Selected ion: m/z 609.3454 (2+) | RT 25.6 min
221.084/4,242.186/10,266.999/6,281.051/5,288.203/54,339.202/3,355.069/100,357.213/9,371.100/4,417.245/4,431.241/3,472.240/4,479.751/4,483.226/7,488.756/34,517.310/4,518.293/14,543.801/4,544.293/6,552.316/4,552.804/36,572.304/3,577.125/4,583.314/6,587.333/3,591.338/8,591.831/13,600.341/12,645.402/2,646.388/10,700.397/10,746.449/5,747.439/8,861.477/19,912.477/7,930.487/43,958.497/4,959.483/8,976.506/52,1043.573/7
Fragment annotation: y2 +IR = 288.20 | y3 +Q(deam) = 417.25 | y4 +T = 518.29 | y5 +K = 646.39 | y6 +T = 747.44 | y7 +N = 861.48 | y7^2 = 431.24 | y8 +D = 976.51 | y8^2 = 488.76 | y9^2 +K = 552.80 | b2 +IK = 242.19 | b3 +D = 357.21 | b5 +NT = 572.30 | b6 +K = 700.40 | b8 +TQ(deam) = 930.49 | b9 +I = 1043.57 | y8-H2O = 958.50 | y8-NH3 = 959.48 | y8-H2O^2 = 479.75 | y9-H2O^2 = 543.80 | y9-NH3^2 = 544.29 | b3-H2O = 339.20 | b8-H2O = 912.48 | prec-H2O^2 = 600.34
Peptide matches:
  IKDNTKTQ(deam)IR, 99%
Calculated monoisotopic mass: 1216.6776 Da
Precursor mass error: -1.1 ppm
Intensity explained: 67%
Bonds covered: 9 of 9
Order not shown by the fragments: none

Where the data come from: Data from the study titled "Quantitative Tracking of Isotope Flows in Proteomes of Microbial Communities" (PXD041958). Recorded for this sample: organism: acid mine drainage microbial community; material: biofilm; time: time point 0; setting: laboratory bioreactor, 40 °C, aerobic. Digestion enzyme: trypsin. The peptide ions were fragmented by CID; the mass spectrometer was LTQ Orbitrap Velos.